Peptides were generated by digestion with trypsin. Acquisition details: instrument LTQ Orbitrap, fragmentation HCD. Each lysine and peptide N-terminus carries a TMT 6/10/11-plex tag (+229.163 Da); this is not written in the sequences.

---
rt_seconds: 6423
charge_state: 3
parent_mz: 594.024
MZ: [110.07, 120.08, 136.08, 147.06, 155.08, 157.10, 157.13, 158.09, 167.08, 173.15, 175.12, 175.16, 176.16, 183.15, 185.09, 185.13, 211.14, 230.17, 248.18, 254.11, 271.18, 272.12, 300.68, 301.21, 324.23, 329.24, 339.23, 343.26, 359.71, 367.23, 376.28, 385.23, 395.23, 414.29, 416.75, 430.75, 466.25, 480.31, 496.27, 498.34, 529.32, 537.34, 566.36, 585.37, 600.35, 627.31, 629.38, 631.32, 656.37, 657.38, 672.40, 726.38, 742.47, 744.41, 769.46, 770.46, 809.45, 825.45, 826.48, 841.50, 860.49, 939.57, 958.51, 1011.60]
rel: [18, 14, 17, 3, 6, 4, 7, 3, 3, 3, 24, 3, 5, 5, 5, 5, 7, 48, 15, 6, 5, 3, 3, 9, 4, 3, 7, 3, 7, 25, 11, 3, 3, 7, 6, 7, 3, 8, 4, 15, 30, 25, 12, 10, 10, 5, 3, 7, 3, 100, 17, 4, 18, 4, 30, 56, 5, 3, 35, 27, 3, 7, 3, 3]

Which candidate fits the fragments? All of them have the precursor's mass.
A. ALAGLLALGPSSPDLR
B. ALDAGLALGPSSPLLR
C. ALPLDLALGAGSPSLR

Candidate B.

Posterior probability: 0.99
Matched peaks: 155.08 = int(GP) | 157.10 = int(PS-CO) | 157.13 = int(LA-CO) | 158.09 = y1-NH3 | 167.08 = int(PS-H2O) | 175.12 = y1 | 183.15 = int(PL-CO) | 185.09 = int(PS) | 185.13 = int(LA) | 211.14 = int(PL) | 230.17 = tag ion | 254.11 = int(PSS-H2O) | 271.18 = y2-NH3 | 272.12 = int(PSS) | 301.21 = b1 | 324.23 = int(PLL) | 385.23 = y7++ | 414.29 = b2 | 498.34 = y4 | 529.32 = b3 | 585.37 = y5 | 600.35 = b4 | 629.38 = a5 | 657.38 = b5 | 672.40 = y6 | 742.47 = a6 | 769.46 = y7 | 770.46 = b6 | 809.45 = y8-NH3 | 826.48 = y8 | 841.50 = b7 | 939.57 = y9 | 1011.60 = b9